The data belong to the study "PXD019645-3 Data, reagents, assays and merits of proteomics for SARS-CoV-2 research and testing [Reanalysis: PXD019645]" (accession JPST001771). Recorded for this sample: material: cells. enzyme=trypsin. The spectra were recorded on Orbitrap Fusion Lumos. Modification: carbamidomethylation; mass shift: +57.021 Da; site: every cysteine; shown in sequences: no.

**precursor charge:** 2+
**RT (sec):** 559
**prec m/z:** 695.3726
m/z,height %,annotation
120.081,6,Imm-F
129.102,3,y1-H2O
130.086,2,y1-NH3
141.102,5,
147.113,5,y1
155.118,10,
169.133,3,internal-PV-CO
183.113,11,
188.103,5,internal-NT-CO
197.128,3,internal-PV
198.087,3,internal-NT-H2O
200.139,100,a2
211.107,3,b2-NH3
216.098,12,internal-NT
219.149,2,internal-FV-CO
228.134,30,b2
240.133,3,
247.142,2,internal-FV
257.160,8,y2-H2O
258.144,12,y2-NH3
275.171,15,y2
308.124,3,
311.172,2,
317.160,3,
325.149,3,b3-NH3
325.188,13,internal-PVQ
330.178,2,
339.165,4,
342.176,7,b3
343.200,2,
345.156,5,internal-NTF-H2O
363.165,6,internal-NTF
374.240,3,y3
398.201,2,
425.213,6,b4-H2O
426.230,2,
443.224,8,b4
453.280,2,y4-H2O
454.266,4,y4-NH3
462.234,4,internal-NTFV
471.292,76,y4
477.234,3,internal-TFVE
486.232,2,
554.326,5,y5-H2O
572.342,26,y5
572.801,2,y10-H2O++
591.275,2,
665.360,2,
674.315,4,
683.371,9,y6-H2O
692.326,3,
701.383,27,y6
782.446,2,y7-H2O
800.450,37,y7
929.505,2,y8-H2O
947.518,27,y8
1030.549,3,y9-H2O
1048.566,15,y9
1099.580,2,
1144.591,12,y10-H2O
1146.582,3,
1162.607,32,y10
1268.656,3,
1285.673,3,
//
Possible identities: {"NINTFVETPVQK": "confident, 99%"}
Monoisotopic mass: 1388.7300 Da; Bond coverage: 10 of 11; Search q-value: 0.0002; Residues the ladder does not order: N1-I2